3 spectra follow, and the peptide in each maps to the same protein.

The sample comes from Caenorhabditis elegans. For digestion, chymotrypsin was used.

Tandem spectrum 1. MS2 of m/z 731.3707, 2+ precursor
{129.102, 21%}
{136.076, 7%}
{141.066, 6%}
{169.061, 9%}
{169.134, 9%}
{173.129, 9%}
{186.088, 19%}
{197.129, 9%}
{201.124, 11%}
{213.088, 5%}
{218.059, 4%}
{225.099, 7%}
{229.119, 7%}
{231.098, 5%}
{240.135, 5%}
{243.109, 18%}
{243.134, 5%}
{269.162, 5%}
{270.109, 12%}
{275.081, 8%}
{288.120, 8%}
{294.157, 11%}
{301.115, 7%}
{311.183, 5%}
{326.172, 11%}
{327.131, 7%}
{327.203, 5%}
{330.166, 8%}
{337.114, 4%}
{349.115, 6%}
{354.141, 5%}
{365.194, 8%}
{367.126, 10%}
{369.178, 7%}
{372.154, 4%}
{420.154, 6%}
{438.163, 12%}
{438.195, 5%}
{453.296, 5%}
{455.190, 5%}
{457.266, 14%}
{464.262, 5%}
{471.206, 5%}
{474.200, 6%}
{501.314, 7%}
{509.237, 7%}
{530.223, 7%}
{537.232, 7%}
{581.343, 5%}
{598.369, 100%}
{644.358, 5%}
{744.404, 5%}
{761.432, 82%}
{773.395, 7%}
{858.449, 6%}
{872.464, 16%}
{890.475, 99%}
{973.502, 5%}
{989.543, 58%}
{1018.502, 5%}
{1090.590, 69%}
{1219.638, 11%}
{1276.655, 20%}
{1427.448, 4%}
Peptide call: ANGETVEYPGRAVV
Assignment confidence: 0.99
Matched peaks: {"136.076": "imm Y", "169.061": "b(2)-NH3", "173.129": "internal-TV-CO", "186.088": "b(2)", "201.124": "internal-TV", "213.088": "internal-ET-H2O", "225.099": "b(3)-H2O", "229.119": "internal-VE", "231.098": "internal-ET", "243.109": "b(3)", "270.109": "internal-GET-H2O", "288.120": "internal-GET", "301.115": "internal-NGE", "311.183": "internal-PGR", "330.166": "internal-ETV", "354.141": "b(4)-H2O", "372.154": "b(4)", "455.190": "b(5)-H2O", "501.314": "y(5)", "581.343": "y(6)-NH3", "598.369": "y(6)", "744.404": "y(7)-NH3", "761.432": "y(7)", "872.464": "y(8)-H2O", "890.475": "y(8)", "989.543": "y(9)", "1090.590": "y(10)", "1219.638": "y(11)", "1276.655": "y(12)"}

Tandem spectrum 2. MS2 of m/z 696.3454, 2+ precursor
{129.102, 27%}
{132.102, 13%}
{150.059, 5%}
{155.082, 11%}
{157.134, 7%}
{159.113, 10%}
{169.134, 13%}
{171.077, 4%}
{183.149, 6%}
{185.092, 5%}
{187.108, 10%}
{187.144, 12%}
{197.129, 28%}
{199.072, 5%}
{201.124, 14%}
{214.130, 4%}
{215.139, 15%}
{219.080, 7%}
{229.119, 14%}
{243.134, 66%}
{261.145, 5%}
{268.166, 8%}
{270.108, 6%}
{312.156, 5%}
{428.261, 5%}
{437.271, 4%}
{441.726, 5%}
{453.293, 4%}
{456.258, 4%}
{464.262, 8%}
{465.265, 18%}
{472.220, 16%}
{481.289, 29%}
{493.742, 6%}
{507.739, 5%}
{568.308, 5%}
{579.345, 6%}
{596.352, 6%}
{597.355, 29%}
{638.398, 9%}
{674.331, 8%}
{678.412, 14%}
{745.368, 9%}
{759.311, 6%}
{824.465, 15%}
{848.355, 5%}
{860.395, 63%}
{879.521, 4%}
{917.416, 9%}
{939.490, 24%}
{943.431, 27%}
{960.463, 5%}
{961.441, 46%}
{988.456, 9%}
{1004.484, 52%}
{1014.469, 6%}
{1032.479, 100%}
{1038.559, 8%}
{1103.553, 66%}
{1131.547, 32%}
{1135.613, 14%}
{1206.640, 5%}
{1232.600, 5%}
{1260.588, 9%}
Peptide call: ALDRMSADTAVEL
Assignment confidence: 0.99
Matched peaks: {"132.102": "y(1)", "157.134": "a(2)", "201.124": "internal-LD-CO", "219.080": "internal-MS", "229.119": "internal-LD", "243.134": "y(2)-H2O", "261.145": "y(2)", "428.261": "a(4)", "456.258": "b(4)", "472.220": "b(9)-H2O++", "507.739": "b(10)-H2O++", "674.331": "b(6)", "745.368": "b(7)", "860.395": "b(8)", "943.431": "b(9)-H2O", "961.441": "b(9)", "1004.484": "a(10)", "1014.469": "b(10)-H2O", "1032.479": "b(10)", "1103.553": "a(11)", "1131.547": "b(11)", "1232.600": "a(12)", "1260.588": "b(12)"}

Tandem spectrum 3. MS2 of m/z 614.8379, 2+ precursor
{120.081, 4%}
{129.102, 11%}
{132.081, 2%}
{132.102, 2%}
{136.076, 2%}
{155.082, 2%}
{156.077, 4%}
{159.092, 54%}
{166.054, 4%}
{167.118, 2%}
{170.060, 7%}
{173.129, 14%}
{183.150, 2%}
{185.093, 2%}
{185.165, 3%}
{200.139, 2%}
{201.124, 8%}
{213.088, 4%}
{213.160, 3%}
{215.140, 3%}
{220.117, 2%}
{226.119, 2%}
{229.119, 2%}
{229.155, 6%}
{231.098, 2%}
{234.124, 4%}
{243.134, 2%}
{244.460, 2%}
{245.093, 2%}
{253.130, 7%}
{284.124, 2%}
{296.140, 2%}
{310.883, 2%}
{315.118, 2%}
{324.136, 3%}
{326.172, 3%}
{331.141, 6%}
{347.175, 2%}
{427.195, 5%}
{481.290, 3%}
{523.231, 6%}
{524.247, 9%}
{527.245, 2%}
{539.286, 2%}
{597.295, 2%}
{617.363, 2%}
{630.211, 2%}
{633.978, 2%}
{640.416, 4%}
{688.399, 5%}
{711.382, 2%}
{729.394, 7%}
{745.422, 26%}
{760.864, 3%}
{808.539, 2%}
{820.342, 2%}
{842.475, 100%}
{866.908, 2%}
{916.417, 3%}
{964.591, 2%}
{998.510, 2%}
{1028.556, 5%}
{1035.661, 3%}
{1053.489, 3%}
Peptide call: SIWPGAVRTEL
Assignment confidence: 0.99
Matched peaks: {"132.102": "y(1)", "155.082": "internal-PG", "159.092": "imm W", "173.129": "a(2)", "201.124": "b(2)", "213.088": "internal-TE-H2O", "226.119": "internal-PGA", "231.098": "internal-TE", "243.134": "y(2)-H2O", "481.290": "internal-PGAVR", "617.363": "y(5)", "688.399": "y(6)", "711.382": "b(7)", "745.422": "y(7)", "842.475": "y(8)", "1028.556": "y(9)"}

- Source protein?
  Dehydrogenase/reductase SDR family member 1 (dhs-9, Q9N538).

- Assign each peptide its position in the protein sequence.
  ALDRMSADTAVEL (177-189), SIWPGAVRTEL (198-208), ANGETVEYPGRAVV (231-244).

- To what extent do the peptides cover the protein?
  Covered residues: 38/319 (12%).